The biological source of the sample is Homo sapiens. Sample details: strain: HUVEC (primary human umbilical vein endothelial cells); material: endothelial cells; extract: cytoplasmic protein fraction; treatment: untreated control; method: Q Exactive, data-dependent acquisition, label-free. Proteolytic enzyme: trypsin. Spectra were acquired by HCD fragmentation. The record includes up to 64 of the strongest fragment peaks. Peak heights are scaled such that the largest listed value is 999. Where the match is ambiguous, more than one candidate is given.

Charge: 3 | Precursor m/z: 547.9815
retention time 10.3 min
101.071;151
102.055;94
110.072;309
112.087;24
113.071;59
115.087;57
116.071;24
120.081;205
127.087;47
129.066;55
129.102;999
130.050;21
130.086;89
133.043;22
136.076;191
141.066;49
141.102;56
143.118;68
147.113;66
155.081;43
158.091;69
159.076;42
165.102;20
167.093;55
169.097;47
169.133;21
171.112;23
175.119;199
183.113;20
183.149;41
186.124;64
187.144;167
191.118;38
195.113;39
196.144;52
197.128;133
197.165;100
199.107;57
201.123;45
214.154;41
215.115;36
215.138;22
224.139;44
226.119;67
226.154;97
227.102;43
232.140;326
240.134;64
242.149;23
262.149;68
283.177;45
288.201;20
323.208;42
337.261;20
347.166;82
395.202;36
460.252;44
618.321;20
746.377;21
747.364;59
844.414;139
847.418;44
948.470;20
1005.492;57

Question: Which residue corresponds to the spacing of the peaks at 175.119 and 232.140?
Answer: The step is 57.021; glycine (G) has residue mass 57.021 and matches it.

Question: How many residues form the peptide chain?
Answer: It contains 16 residues.

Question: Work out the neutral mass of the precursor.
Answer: First m/z − 1.00728, then × 3: 1640.923 Da.

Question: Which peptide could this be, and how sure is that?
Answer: KLLPGKGTTGTQLN(+0.98)GR
Confidence: 0.99
Alternative assignments: none

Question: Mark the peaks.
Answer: y2 = 232.140; y1 = 175.119; Q immonium = 101.071; y3 = 347.166; y1-17 = 158.091; y10 = 1005.492; y8 = 847.418; y4 = 460.252; y2-17 = 215.115; R-17 immonium = 112.087; b3-18^2 = 169.133; y7 = 746.377; b3-18 = 337.261; y9 = 948.470